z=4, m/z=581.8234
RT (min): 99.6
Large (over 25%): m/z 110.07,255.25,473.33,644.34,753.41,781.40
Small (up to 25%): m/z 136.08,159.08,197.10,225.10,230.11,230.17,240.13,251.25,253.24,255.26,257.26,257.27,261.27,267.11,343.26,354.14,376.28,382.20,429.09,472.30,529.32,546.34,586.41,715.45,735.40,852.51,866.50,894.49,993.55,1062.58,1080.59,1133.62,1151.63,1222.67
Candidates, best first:
* [TMT6plex]-IEGDHIVSAAYSHELPK[TMT6plex] [secure]
Mods: a TMT 6/10/11-plex tag on the N-terminus and a TMT 6/10/11-plex tag on K17 | Elemental formula: C99[13C]8H168N24[15N]2O31 | Mass error: +2.9 ppm | Share of listed intensity explained: 82% | Source protein: Ribosomal protein L5 (RPL5, A0A3Q2CF63) | Protein positions: 41-57 | Measured neutral mass: 2323.264 Da
Fragment ions:
  376.28 y1
  473.33 y2
  586.41 y3
  715.45 y4
  852.51 y5
  343.26 b1
  472.30 b2
  529.32 b3
  644.34 b4
  781.40 b5
  894.49 b6
  993.55 b7
  1080.59 b8
  1151.63 b9
  1222.67 b10
  382.20 b5-H2O^2
  1062.58 b8-H2O
  1133.62 b9-H2O
  753.41 a5
  866.50 a6
  159.08 internal SA
  197.10 internal SH-CO
  225.10 internal SH
  230.11 internal SAA
  267.11 internal HE
  354.14 internal SHE
  110.07 imm(H)
  136.08 imm(Y)
  230.17 whole tag

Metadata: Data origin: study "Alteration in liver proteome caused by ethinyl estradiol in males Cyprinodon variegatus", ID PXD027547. Organism of origin: Cyprinodon variegatus. Enzymatic digestion was performed using trypsin. Instrument | LTQ Orbitrap Elite.